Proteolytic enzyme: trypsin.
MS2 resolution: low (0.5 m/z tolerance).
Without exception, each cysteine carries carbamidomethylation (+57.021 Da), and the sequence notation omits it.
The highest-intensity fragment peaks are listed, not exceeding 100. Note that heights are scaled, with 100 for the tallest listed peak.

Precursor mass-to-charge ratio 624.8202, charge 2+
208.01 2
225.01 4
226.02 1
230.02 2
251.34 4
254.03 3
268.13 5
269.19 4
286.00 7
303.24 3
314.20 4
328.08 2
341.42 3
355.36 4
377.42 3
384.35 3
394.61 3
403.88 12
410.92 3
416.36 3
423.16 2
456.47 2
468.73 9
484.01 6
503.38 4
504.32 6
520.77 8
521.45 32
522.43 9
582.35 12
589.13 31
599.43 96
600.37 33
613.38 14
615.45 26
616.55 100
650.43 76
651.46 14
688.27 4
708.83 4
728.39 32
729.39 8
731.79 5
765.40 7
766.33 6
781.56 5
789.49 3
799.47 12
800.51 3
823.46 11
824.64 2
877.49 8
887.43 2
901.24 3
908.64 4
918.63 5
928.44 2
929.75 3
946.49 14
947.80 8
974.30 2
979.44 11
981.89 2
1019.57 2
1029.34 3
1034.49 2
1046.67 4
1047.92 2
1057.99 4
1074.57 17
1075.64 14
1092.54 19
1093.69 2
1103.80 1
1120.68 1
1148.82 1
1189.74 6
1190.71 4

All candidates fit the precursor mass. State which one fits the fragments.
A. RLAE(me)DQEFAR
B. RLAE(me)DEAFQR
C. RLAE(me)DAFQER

B, namely RLAE(me)DEAFQR. b and y ions matched: 10 for A, 14 for B and 9 for C.

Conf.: highly likely, 90%
Peak identities: y2 303.24 | y4 521.45 | y5 650.43 | y6 765.40 | y8 979.44 | y9 1092.54 | b3 341.42 | b5 599.43 | b6 728.39 | b7 799.47 | b8 946.49 | b9 1074.57 | y4-H2O 503.38 | y4-NH3 504.32 | b5-NH3 582.35 | b7-H2O 781.56 | b8-H2O 928.44 | y4 M+1 522.43 | b5 M+1 600.37 | y5 M+1 651.46 | b6 M+1 729.39 | b7 M+1 800.51 | b9 M+1 1075.64 | y9 M+1 1093.69